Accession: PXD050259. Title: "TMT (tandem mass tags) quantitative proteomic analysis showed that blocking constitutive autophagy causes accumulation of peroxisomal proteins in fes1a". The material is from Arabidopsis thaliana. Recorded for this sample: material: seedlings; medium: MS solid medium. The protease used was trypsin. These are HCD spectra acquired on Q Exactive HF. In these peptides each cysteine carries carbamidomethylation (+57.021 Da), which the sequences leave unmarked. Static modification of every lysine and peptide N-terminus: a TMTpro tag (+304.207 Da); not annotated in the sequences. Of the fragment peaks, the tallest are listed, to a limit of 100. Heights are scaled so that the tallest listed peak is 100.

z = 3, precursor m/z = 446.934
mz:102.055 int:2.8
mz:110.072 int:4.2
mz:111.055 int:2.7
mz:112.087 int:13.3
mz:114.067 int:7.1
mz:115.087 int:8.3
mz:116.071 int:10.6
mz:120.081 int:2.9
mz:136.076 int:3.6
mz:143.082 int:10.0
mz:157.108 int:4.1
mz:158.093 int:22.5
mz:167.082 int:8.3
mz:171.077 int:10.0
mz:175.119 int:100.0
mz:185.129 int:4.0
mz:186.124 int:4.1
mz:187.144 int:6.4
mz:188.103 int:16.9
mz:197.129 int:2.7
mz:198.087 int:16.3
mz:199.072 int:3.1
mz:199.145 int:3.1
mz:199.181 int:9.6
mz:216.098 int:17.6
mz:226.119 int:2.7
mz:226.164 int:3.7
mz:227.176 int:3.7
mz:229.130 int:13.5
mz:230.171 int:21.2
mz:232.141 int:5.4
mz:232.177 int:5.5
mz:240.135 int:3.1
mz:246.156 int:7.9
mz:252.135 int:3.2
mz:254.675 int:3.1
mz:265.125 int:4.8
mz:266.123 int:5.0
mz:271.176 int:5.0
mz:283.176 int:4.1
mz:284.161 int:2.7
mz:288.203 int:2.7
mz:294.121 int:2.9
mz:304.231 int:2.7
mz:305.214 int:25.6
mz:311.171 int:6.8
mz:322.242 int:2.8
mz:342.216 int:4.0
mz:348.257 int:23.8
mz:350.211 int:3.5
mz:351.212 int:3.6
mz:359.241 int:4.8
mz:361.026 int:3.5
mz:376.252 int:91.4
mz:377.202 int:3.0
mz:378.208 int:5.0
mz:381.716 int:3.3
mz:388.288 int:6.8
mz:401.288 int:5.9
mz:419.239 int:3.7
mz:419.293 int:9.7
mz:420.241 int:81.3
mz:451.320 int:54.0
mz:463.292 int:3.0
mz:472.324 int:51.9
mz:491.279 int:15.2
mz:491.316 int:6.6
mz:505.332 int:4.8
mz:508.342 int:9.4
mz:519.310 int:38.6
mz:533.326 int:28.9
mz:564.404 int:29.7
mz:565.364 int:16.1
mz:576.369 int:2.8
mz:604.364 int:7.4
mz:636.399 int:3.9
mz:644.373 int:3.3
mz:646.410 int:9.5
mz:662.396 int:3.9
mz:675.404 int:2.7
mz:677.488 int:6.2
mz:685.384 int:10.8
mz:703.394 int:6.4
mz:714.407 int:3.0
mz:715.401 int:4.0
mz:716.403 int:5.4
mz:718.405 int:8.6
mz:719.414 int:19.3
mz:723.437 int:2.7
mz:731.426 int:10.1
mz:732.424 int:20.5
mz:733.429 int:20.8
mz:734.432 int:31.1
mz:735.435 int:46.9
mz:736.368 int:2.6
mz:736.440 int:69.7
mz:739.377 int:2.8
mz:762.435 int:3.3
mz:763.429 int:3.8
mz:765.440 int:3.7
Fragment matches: 420.241 (b1), 451.320 (y1), 519.310 (b2), 305.214 (tag ion), 565.364 (y3), 685.384 (b4-H2O), 508.342 (y2), 491.316 (a2), 703.394 (b4), 636.399 (y4), 226.164 (y1++), 254.675 (y2++), 723.437 (y5), 675.404 (a4)
Peptide call: DVPSAGGK [0.99]
PTMs: only the fixed ones; Molecular formula: C46[13C]14H101N11[15N]4O18; Theoretical neutral mass: 1337.7800 Da; Explained intensity: 21%; Bond coverage: 7 of 7; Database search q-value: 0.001